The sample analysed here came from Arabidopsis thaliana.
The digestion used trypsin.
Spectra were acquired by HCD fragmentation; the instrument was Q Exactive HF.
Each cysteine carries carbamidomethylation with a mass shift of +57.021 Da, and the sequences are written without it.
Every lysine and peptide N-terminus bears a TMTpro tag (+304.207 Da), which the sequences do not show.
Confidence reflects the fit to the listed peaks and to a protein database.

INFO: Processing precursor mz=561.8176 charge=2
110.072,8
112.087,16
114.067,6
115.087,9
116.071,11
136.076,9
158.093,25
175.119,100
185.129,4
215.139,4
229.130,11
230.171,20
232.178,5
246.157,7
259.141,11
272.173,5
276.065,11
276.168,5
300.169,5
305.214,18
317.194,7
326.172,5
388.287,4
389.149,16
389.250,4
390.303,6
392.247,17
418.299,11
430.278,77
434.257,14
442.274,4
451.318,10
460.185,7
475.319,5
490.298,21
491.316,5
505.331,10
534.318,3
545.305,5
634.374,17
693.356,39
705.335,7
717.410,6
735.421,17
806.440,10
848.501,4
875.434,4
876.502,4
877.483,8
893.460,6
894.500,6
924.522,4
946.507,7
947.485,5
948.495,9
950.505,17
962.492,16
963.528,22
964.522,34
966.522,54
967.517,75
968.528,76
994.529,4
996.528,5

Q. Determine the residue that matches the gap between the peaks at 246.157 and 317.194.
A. Taking the difference yields 71.037, in agreement with alanine (A), residue mass 71.037.

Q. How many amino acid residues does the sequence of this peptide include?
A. Peptide length = 7 residues.

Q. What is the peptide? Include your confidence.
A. ICDLAAR (prob. 0.99)

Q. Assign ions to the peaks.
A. immonium R-NH3 (112.09), y1-NH3+ (158.09), y1+ (175.12), y2-NH3+ (229.13), y2+ (246.16), y3-NH3+ (300.17), tag ion (305.21), y3+ (317.19), internal CDL (389.15), a1+ (390.30), b1+ (418.30), y4+ (430.28), internal CDLA (460.19), y5+ (545.31), b3+ (693.36), y6+ (705.34), b4+ (806.44), b5+ (877.48)
Probably co-isolated: SLETLTR (2+, m/z 562.34): y2+ (276.17), y3+ (389.25), y4+ (490.30), b2+ (505.33), b3+ (634.37), b4+ (735.42), b5+ (848.50)